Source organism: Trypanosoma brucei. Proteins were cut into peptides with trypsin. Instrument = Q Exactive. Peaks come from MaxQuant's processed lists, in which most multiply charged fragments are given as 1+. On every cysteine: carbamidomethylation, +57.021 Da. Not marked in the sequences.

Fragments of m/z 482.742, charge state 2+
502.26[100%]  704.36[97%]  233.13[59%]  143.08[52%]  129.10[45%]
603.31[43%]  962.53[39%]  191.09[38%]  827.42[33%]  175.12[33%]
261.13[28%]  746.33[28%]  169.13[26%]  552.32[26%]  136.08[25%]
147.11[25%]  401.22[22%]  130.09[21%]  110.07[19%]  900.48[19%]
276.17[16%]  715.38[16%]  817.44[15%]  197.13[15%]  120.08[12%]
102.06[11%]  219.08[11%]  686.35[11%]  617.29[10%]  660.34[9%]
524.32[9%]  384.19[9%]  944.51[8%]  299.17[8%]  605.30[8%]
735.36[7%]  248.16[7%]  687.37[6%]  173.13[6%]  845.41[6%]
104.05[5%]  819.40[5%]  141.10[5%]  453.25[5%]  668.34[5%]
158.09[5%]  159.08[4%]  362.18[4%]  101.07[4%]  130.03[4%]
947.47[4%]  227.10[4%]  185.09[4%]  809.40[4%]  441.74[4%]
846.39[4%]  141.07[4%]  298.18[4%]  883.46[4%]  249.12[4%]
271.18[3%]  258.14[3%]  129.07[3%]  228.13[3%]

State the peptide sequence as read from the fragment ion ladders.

The precursor m/z of 482.742 at charge 2+ translates to a neutral mass of 963.469 Da.

Reading the y ions from the C-terminus, with water plus a proton (19.018) as the start:
y1 175.12: +156.10 = R
y3 401.22: +226.10 = a mass that would fit E + P
y4 502.26: +101.04 = T
y5 603.31: +101.05 = T
y6 704.36: +101.05 = T
y7 817.44: +113.08 = L/I
Subtracting the last y ion from MH+: 147.04 = M(+15.99)

b series | from N-terminus | start H+ (1.007):
b2 261.13: +260.12 = a mass that would fit L/I + M(+15.99), or P + Y
b3 362.18: +101.05 = T

So far the sequence reads M[Oxidation]LTTT(226.10 Da)R, with masses in place of the unread parts. Leu and Ile weigh the same, so both are written L.

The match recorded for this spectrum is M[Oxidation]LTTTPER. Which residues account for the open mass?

PE accounts for the 226.10 gap (calc. 226.095).
The peptide's calculated mass is 963.470 Da.

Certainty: 0.99
Assignments: y1 at 175.12, y3 at 401.22, y4 at 502.26, y5 at 603.31, y6 at 704.36, y7 at 817.44, b2 at 261.13, b3 at 362.18, y1-NH3 at 158.09, y3-NH3 at 384.19, y6-H2O at 686.35, b2-CH4SO at 197.13, b3-CH4SO at 298.18, a2 at 233.13, int. PE at 227.10, imm E at 102.06, imm M at 104.05